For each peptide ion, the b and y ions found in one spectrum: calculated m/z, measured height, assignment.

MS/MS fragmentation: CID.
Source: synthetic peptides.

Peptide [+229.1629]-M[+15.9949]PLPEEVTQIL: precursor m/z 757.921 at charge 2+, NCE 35
377.21 (25) b1; 474.29 (25) y4; 587.34 (100) b3; 684.40 (50) b4; 702.40 (37) y6; 813.44 (12) b5; 928.50 (62) y8; 942.48 (37) b6; 1041.58 (100) y9; 1138.64 (12) y10;
1142.60 (25) b8; 1270.66 (37) b9

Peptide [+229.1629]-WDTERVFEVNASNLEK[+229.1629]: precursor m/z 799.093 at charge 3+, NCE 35
376.28 (28) y1; 416.25 (7) b1; 459.24 (12) b5++; 505.32 (30) y2; 508.77 (3) b6++; 531.28 (53) b2; 582.31 (9) b7++; 616.84 (2) y9++; 618.40 (23) y3; 632.32 (10) b3;
646.83 (45) b8++; 696.36 (23) b9++; 732.45 (27) y4; 739.91 (5) y11++; 753.38 (58) b10++; 761.37 (15) b4; 788.90 (21) b11++; 817.96 (30) y12++; 819.48 (37) y5; 832.42 (25) b12++;
882.48 (5) y13++; 889.44 (53) b13++; 890.51 (36) y6; 917.47 (2) b5; 933.00 (100) y14++; 945.98 (31) b14++; 990.52 (22) y15++; 1004.56 (18) y7; 1010.50 (42) b15++; 1016.54 (3) b6;
1103.63 (19) y8; 1163.60 (3) b7; 1232.67 (3) y9; 1292.65 (4) b8; 1379.74 (4) y10; 1391.72 (4) b9; 1478.81 (3) y11; 1505.76 (1) b10; 1576.80 (1) b11; 1663.83 (1) b12

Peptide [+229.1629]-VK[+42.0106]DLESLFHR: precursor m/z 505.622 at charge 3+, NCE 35
156.59 (4) y2++; 175.12 (10) y1; 230.13 (12) y3++; 250.18 (4) b2++; 286.67 (3) y4++; 307.69 (7) b3++; 312.18 (21) y2; 329.24 (2) b1; 330.18 (49) y5++; 364.23 (8) b4++;
394.71 (5) y6++; 428.75 (16) b5++; 451.25 (48) y7++; 459.25 (74) y3; 472.27 (17) b6++; 499.34 (80) b2; 572.33 (29) y4; 602.34 (3) b8++; 614.37 (100) b3; 659.36 (63) y5;
670.87 (8) b9++; 727.46 (43) b4; 788.40 (13) y6; 856.50 (23) b5; 901.49 (2) y7; 943.53 (6) b6; 1056.61 (3) b7

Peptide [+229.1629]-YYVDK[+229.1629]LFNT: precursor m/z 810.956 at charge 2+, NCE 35
393.23 (13) b1; 533.31 (1) y7++; 556.30 (13) b2; 564.33 (24) b5++; 614.84 (1) y8++; 620.87 (43) b6++; 655.37 (12) b3; 694.40 (67) b7++; 751.43 (100) b8++; 770.39 (69) b4;
851.52 (52) y5; 966.55 (12) y6; 1065.61 (9) y7; 1127.65 (3) b5; 1228.68 (17) y8; 1240.73 (2) b6

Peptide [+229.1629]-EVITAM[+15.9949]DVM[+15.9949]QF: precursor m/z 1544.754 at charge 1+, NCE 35
458.28 (10) b2; 571.37 (29) b3; 672.41 (30) b4; 743.45 (38) b5; 802.31 (2) y6; 873.35 (3) y7; 890.49 (21) b6; 974.40 (8) y8; 1005.51 (91) b7; 1087.48 (4) y9;
1104.58 (100) b8; 1186.55 (5) y10; 1251.62 (54) b9; 1379.67 (67) b10